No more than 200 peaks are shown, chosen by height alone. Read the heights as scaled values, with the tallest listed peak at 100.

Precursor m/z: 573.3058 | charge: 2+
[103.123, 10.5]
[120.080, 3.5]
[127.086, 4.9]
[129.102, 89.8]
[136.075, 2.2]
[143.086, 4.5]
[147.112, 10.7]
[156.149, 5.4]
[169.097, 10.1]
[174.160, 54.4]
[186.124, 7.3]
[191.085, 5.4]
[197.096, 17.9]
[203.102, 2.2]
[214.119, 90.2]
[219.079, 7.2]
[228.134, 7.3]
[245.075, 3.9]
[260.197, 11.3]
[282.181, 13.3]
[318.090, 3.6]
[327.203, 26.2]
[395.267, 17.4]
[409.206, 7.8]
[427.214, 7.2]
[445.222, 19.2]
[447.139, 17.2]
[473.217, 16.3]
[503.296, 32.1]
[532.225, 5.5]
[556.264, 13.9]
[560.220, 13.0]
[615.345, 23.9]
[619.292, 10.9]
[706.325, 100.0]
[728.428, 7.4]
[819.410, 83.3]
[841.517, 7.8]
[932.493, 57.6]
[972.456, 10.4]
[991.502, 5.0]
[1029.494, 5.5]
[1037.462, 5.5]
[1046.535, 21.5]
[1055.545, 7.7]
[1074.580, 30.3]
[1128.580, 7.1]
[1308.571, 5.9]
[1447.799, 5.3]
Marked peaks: y1 +K = 147.112; y2 +I = 260.197; y5 +DDE = 619.292; y6 +S = 706.325; y7 +L = 819.410; y8 +L = 932.493; y9 +N = 1046.535; b2 +VN = 214.119; b3 +L = 327.203; y1-18 = 129.102; a2 = 186.124; internal NL = 228.134; internal DE = 245.075; internal SDDE = 447.139
Proposed peptides:
1) VNLLSDDEIK, probability 0.99
Elemental formula: C49H84N12O19
Intensity explained: 57%

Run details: The proteins underwent trypsin digestion.